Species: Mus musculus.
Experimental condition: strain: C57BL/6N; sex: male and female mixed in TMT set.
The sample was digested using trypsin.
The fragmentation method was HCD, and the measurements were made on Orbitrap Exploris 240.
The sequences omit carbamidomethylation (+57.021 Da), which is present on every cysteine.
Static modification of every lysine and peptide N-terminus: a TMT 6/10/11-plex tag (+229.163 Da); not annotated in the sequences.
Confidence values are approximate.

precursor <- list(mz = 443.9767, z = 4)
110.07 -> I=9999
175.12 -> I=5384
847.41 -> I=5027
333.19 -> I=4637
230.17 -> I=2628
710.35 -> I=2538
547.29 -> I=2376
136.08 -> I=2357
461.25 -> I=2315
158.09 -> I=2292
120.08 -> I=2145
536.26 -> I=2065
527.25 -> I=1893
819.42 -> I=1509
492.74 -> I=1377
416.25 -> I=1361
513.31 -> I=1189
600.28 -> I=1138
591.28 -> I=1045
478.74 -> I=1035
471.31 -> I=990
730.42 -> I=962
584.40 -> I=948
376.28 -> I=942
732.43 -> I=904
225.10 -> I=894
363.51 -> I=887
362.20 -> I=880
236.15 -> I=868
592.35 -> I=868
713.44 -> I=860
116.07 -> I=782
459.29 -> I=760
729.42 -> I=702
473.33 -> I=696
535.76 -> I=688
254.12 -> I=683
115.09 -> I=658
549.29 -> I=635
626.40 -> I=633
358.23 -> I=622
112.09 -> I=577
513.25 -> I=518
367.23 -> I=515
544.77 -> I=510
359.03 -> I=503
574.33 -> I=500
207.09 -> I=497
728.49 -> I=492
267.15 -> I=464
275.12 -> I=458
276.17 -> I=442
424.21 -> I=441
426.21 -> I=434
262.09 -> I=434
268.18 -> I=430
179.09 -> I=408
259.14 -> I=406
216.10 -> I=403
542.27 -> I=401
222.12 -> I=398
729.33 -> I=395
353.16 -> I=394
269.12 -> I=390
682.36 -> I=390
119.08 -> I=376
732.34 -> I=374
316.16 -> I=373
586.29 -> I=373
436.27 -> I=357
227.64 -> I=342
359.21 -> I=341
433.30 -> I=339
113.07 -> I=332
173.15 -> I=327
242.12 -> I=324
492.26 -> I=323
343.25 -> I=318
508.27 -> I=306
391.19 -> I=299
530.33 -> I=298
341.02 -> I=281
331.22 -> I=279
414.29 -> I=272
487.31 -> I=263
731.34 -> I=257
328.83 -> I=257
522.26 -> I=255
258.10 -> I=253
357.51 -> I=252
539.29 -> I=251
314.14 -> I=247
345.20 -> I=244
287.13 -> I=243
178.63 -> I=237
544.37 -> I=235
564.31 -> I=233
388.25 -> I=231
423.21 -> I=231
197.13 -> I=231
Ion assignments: {"y1": 175.12, "y2": 276.17, "y3": 333.19, "y4": 461.25, "y5": 574.33, "b1": 416.25, "b2": 547.29, "b3": 710.35, "b4": 847.41, "b4++": 424.21, "b5++": 492.74, "b5+++": 328.83, "b6++": 536.26, "b7++": 600.28, "y1-NH3": 158.09, "y2-NH3": 259.14, "y3-NH3": 316.16, "y4-H2O++": 222.12, "b6-H2O++": 527.25, "b7-H2O++": 591.28, "a1": 388.25, "a3": 682.36, "a4": 819.42, "internal HS-H2O": 207.09, "internal SQ": 216.10, "internal HS": 225.10, "internal QGT-H2O": 269.12, "internal HH": 275.12, "internal QGT": 287.13, "internal HSQ": 353.16, "H immonium": 110.07, "R-NH3 immonium": 112.09, "Y immonium": 136.08, "cleaved tag": 230.17}
ID: WMYHHSQLQGTR (0.99)
Chemical formula: C76[13C]4H118N23[15N]O20S
Calculated monoisotopic mass: 1771.8779 Da
Explained intensity: 62%
Protein match: Aflatoxin B1 aldehyde reductase member 2 (Akr7a2, Q8CG76)
Residues: 306-317
Species: Mus musculus
Precursor neutral mass: 1771.878 Da
Order not fixed by the main ion series: none